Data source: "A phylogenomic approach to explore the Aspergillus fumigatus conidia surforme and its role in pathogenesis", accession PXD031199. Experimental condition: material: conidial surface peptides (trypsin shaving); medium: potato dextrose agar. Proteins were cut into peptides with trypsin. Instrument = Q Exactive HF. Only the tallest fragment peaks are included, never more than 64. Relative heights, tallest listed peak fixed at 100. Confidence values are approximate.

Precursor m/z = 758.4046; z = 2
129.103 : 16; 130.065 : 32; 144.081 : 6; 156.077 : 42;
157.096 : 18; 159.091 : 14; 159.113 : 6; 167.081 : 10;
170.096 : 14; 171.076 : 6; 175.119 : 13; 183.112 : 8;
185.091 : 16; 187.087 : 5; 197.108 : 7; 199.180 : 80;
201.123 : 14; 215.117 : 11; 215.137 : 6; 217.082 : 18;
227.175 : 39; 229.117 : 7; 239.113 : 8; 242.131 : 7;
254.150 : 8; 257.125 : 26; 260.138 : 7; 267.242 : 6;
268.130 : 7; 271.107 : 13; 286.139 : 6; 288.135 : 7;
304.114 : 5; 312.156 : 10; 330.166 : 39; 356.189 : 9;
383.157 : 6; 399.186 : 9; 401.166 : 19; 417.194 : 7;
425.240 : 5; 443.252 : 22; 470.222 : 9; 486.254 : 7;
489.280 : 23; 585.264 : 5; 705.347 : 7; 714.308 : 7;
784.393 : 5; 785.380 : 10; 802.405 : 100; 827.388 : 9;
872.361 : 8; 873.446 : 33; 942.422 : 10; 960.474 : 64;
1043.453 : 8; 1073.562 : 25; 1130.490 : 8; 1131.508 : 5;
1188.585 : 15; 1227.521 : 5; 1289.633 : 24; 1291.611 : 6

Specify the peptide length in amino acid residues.
14 amino acid residues.

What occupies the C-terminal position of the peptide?
It is arginine (R).

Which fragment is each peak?
175.12 [y1], 489.28 [y4], 705.35 [y6], 802.41 [y7], 873.45 [y8], 960.47 [y9], 1073.56 [y10], 1188.59 [y11], 1289.63 [y12], 227.18 [b2], 443.25 [b4], 784.39 [y7-H2O], 785.38 [y7-NH3], 425.24 [b4-H2O], 199.18 [a2], 157.10 [int PS-CO], 167.08 [int PS-H2O], 183.11 [int LS-H2O], 185.09 [int PS], 201.12 [int LS], 215.14 [int IT], 217.08 [int TD], 229.12 [int DL], 304.11 [int SES], 312.16 [int ITD-H2O], 330.17 [int ITD], 401.17 [int PSES]

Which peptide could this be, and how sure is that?
LITDLSAPSESINR
Match confidence: confident
Competing matches: none

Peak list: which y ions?
y1, y4, y6, y7, y8, y9, y10, y11 and y12.

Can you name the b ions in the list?
b2 and b4.

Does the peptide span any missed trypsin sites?
There are none.